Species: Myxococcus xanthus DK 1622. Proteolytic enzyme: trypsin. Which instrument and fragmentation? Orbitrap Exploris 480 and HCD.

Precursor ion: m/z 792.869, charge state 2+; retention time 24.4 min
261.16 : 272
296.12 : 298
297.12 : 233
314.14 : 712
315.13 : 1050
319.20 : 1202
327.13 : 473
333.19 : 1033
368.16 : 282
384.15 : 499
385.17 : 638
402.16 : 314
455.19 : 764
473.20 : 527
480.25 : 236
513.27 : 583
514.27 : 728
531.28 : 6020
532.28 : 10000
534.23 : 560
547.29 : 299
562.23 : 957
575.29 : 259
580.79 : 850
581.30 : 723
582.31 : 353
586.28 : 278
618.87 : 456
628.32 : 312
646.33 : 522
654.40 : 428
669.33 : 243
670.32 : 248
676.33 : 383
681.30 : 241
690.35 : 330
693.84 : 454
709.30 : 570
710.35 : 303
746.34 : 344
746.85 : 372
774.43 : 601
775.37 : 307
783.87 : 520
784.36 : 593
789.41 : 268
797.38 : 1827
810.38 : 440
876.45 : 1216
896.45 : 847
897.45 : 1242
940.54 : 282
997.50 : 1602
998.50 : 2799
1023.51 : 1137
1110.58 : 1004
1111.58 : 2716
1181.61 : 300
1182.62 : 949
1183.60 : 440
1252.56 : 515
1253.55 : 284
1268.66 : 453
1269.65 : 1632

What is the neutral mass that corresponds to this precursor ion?
1583.723 Da, the result of (m/z minus 1.00728) times 2.

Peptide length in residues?
The peptide has 14 residues.

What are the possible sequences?
(-17.03)-QSPEHFSLEVDGTR
Assignment confidence: 99%
Other possibilities: none close

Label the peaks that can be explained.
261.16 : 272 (unassigned)
296.12 : 298 (b3)
297.12 : 233 (unassigned)
314.14 : 712 (unassigned)
315.13 : 1050 (unassigned)
319.20 : 1202 (unassigned)
327.13 : 473 (unassigned)
333.19 : 1033 (y3)
368.16 : 282 (unassigned)
384.15 : 499 (unassigned)
385.17 : 638 (unassigned)
402.16 : 314 (unassigned)
455.19 : 764 (unassigned)
473.20 : 527 (unassigned)
480.25 : 236 (unassigned)
513.27 : 583 (unassigned)
514.27 : 728 (unassigned)
531.28 : 6020 (unassigned)
532.28 : 10000 (unassigned)
534.23 : 560 (a5)
547.29 : 299 (y5)
562.23 : 957 (b5)
575.29 : 259 (unassigned)
580.79 : 850 (y10 2+)
581.30 : 723 (unassigned)
582.31 : 353 (unassigned)
586.28 : 278 (unassigned)
618.87 : 456 (unassigned)
628.32 : 312 (unassigned)
646.33 : 522 (unassigned)
654.40 : 428 (unassigned)
669.33 : 243 (unassigned)
670.32 : 248 (unassigned)
676.33 : 383 (y6)
681.30 : 241 (a6)
690.35 : 330 (unassigned)
693.84 : 454 (y12 2+)
709.30 : 570 (b6)
710.35 : 303 (unassigned)
746.34 : 344 (unassigned)
746.85 : 372 (unassigned)
774.43 : 601 (unassigned)
775.37 : 307 (unassigned)
783.87 : 520 (precursor-H2O 2+)
784.36 : 593 (precursor-NH3 2+)
789.41 : 268 (y7)
797.38 : 1827 (unassigned)
810.38 : 440 (unassigned)
876.45 : 1216 (y8)
896.45 : 847 (unassigned)
897.45 : 1242 (unassigned)
940.54 : 282 (unassigned)
997.50 : 1602 (unassigned)
998.50 : 2799 (unassigned)
1023.51 : 1137 (y9)
1110.58 : 1004 (unassigned)
1111.58 : 2716 (unassigned)
1181.61 : 300 (unassigned)
1182.62 : 949 (unassigned)
1183.60 : 440 (unassigned)
1252.56 : 515 (b11)
1253.55 : 284 (unassigned)
1268.66 : 453 (unassigned)
1269.65 : 1632 (unassigned)
Probably co-isolated: DAQSALTVSETTFGR/2 at m/z 791.89, with b3 315.13, b4 402.16, b5 473.20, y4 480.25, b6 586.28, y6 710.35, y7 797.38, y8 896.45, y9 997.50, y10 1110.58, y11 1181.61, y12 1268.66